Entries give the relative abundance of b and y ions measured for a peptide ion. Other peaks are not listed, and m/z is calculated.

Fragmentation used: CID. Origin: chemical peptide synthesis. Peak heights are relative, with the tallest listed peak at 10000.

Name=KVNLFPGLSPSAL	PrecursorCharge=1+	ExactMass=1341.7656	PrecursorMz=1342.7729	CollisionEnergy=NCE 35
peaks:
• [1214.678:164] (y12)
• [1211.678:3362] (b12)
• [1140.641:641] (b11)
• [1115.609:233] (y11)
• [1053.609:200] (b10)
• [1001.567:209] (y10)
• [956.556:6201] (b9)
• [888.483:2106] (y9)
• [869.524:3645] (b8)
• [756.440:245] (b7)
• [741.414:10000] (y8)
• [699.419:199] (b6)
• [644.361:108] (y7)
• [602.366:798] (b5)
• [587.340:27] (y6)
• [474.256:330] (y5)
• [455.298:73] (b4)
• [387.224:337] (y4)

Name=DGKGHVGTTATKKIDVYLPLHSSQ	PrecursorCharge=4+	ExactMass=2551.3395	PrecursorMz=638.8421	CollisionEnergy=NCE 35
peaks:
• [1608.870:6] (b16)
• [1509.802:4] (b15)
• [1399.758:6] (y12)
• [1394.775:4] (b14)
• [1281.691:6] (b13)
• [1271.663:31] (y11)
• [1203.642:4] (b23++)
• [1190.653:13] (y22++)
• [1158.579:76] (y10)
• [1153.596:46] (b12)
• [1126.605:24] (y21++)
• [1116.610:34] (b21++)
• [1048.081:460] (b20++)
• [1043.552:414] (y9)
• [1029.565:83] (y19++)
• [1025.501:91] (b11)
• [991.539:154] (b19++)
• [980.031:522] (y18++)
• [951.520:373] (y17++)
• [944.484:1816] (y8)
• [943.013:2515] (b18++)
• [924.453:212] (b10)
• [900.996:688] (y16++)
• [886.471:2419] (b17++)
• [853.416:446] (b9)
• [850.473:890] (y15++)
• [814.954:816] (y14++)
• [813.111:237] (y23+++)
• [804.939:1396] (b16++)
• [802.764:1746] (b23+++)
• [781.420:2369] (y7)
• [764.430:982] (y13++)
• [755.405:1339] (b15++)
• [752.369:963] (b8)
• [751.406:1788] (y21+++)
• [744.743:2394] (b21+++)
• [732.399:784] (y20+++)
• [700.383:426] (y12++)
• [699.056:732] (b20+++)
• [697.891:639] (b14++)
• [686.713:810] (y19+++)
• [668.336:10000] (y6)
• [661.362:445] (b19+++)
• [653.690:318] (y18+++)
• [651.321:723] (b7)
• [641.349:79] (b13++)
• [594.299:1414] (b6)
• [591.316:2898] (b17+++)
• [579.793:995] (y10++)
• [577.302:868] (b12++)
• [571.283:747] (y5)
• [567.317:559] (y15+++)
• [543.638:497] (y14+++)
• [536.962:1669] (b16+++)
• [522.280:577] (y9++)
• [513.254:620] (b11++)
• [503.939:1755] (b15+++)
• [495.231:1091] (b5)
• [472.745:270] (y8++)
• [467.258:230] (y12+++)
• [465.597:293] (b14+++)
• [462.730:891] (b10++)
• [458.199:749] (y4)
• [427.902:296] (b13+++)
• [427.212:536] (b9++)
• [391.214:570] (y7++)
• [385.204:59] (b12+++)
• [376.688:396] (b8++)
• [358.172:213] (b4)
• [342.505:85] (b11+++)
• [334.672:1187] (y6++)
• [326.164:489] (b7++)
• [321.140:222] (y3)
• [301.151:122] (b3)
• [297.653:180] (b6++)
• [286.145:90] (y5++)
• [285.144:106] (b9+++)
• [251.461:166] (b8+++)
• [248.119:124] (b5++)
• [234.108:239] (y2)
• [198.771:125] (b6+++)
• [179.590:7] (b4++)

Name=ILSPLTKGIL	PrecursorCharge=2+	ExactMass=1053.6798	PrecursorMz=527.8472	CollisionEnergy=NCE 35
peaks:
• [941.603:293] (y9)
• [923.592:2908] (b9)
• [828.519:10000] (y8)
• [810.508:988] (b8)
• [753.487:152] (b7)
• [741.487:5596] (y7)
• [644.434:373] (y6)
• [625.392:185] (b6)
• [531.350:217] (y5)
• [471.305:453] (y9++)
• [462.300:3118] (b9++)
• [430.302:207] (y4)
• [414.763:6138] (y8++)
• [411.260:136] (b4)
• [405.758:5005] (b8++)
• [377.247:62] (b7++)
• [371.247:959] (y7++)
• [322.721:37] (y6++)
• [314.207:2908] (b3)
• [302.207:74] (y3)
• [266.179:8] (y5++)
• [245.186:159] (y2)
• [227.175:3818] (b2)

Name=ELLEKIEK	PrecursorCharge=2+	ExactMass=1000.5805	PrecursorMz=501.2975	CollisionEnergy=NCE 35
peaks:
• [872.545:91] (y7)
• [855.482:2793] (b7)
• [759.461:10000] (y6)
• [726.440:1065] (b6)
• [646.377:4851] (y5)
• [613.356:776] (b5)
• [517.334:3923] (y4)
• [485.261:597] (b4)
• [436.776:5981] (y7++)
• [389.239:1409] (y3)
• [380.234:3333] (y6++)
• [363.723:152] (b6++)
• [356.218:463] (b3)
• [323.692:43] (y5++)
• [276.155:1000] (y2)
• [259.171:236] (y4++)
• [243.134:3430] (b2)
• [147.113:710] (y1)

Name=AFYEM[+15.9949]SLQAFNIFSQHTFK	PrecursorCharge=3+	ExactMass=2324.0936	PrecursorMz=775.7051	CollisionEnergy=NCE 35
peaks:
• [1667.854:10] (y14)
• [1580.822:9] (y13)
• [1467.738:27] (y12)
• [1431.661:39] (b12)
• [1339.679:89] (y11)
• [1318.577:103] (b11)
• [1268.642:90] (y10)
• [1204.534:131] (b10)
• [1127.536:64] (y18++)
• [1121.574:134] (y9)
• [1090.001:83] (b18++)
• [1057.466:207] (b9)
• [1054.001:10000] (y17++)
• [1016.467:149] (b17++)
• [1007.531:71] (y8)
• [986.429:110] (b8)
• [972.470:5369] (y16++)
• [965.943:199] (b16++)
• [907.948:4411] (y15++)
• [894.447:626] (y7)
• [858.370:237] (b7)
• [834.431:2507] (y14++)
• [790.915:996] (y13++)
• [747.378:1275] (y6)
• [745.286:515] (b6)
• [734.373:1313] (y12++)
• [670.343:635] (y11++)
• [660.346:82] (y5)
• [658.254:398] (b5)
• [634.825:246] (y10++)
• [561.291:173] (y9++)
• [532.288:203] (y4)
• [511.219:394] (b4)
• [504.269:108] (y8++)
• [447.727:184] (y7++)
• [395.229:192] (y3)
• [382.176:398] (b3)
• [374.193:58] (y6++)
• [294.181:71] (y2)
• [219.113:105] (b2)

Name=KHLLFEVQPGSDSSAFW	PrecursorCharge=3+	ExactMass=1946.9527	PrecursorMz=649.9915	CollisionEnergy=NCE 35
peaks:
• [1438.733:3] (b13)
• [1351.700:2] (b12)
• [1309.570:34] (y12)
• [1236.674:5] (b11)
• [1180.527:37] (y11)
• [1149.641:1] (b10)
• [1092.620:7] (b9)
• [1081.458:291] (y10)
• [995.567:402] (b8)
• [953.400:2469] (y9)
• [910.436:139] (y16++)
• [867.509:191] (b7)
• [856.347:94] (y8)
• [799.326:10000] (y7)
• [798.904:10000] (b15++)
• [768.440:233] (b6)
• [763.386:906] (b14++)
• [719.870:239] (b13++)
• [712.294:139] (y6)
• [676.354:143] (b12++)
• [639.398:138] (b5)
• [618.840:341] (b11++)
• [597.267:125] (y5)
• [546.814:79] (b9++)
• [510.235:108] (y4)
• [498.287:3379] (b8++)
• [492.329:142] (b4)
• [434.258:781] (b7++)
• [423.203:126] (y3)
• [379.245:60] (b3)
• [352.166:2971] (y2)
• [320.202:61] (b5++)
• [266.161:40] (b2)
• [205.097:2708] (y1)
• [190.126:7] (b3++)

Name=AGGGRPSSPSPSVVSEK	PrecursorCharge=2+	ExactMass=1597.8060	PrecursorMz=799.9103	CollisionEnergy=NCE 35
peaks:
• [1470.755:964] (y15)
• [1452.708:3628] (b16)
• [1413.733:46] (y14)
• [1356.712:11] (y13)
• [1323.665:2607] (b15)
• [1236.633:10000] (b14)
• [1200.611:4128] (y12)
• [1137.565:7354] (b13)
• [1103.558:271] (y11)
• [1038.496:1652] (b12)
• [1016.526:924] (y10)
• [951.464:118] (b11)
• [929.494:2600] (y9)
• [854.411:5898] (b10)
• [832.441:315] (y8)
• [767.379:583] (b9)
• [764.392:1299] (y16++)
• [745.409:4465] (y7)
• [735.881:1548] (y15++)
• [726.857:931] (b16++)
• [707.370:1034] (y14++)
• [678.859:440] (y13++)
• [670.327:2649] (b8)
• [662.336:573] (b15++)
• [648.356:562] (y6)
• [618.820:1384] (b14++)
• [600.809:301] (y12++)
• [583.295:1093] (b7)
• [569.286:2524] (b13++)
• [561.324:1261] (y5)
• [552.283:182] (y11++)
• [519.752:901] (b12++)
• [508.767:205] (y10++)
• [496.263:368] (b6)
• [476.236:462] (b11++)
• [465.251:156] (y9++)
• [462.256:3340] (y4)
• [427.709:273] (b10++)
• [399.210:2605] (b5)
• [384.193:272] (b9++)
• [363.187:4158] (y3)
• [276.155:588] (y2)
• [243.109:32] (b4)

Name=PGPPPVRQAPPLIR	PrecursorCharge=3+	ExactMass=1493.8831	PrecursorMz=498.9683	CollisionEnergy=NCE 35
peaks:
• [1207.695:13] (b12)
• [950.589:7] (y8)
• [900.505:293] (b9)
• [829.468:31] (b8)
• [794.488:120] (y7)
• [699.422:8241] (y13++)
• [670.912:10000] (y12++)
• [666.430:81] (y6)
• [660.893:348] (b13++)
• [622.385:6010] (y11++)
• [604.351:356] (b12++)
• [595.393:1501] (y5)
• [573.859:2334] (y10++)
• [545.308:157] (b6)
• [475.798:172] (y8++)
• [450.756:1321] (b9++)
• [415.238:1292] (b8++)
• [401.287:147] (y3)
• [397.748:43] (y7++)
• [351.208:146] (b7++)
• [349.187:293] (b4)
• [333.719:40] (y6++)
• [298.200:586] (y5++)
• [288.203:67] (y2)
• [252.134:261] (b3)
• [249.674:96] (y4++)
• [201.147:102] (y3++)
• [175.119:235] (y1)
• [155.081:550] (b2)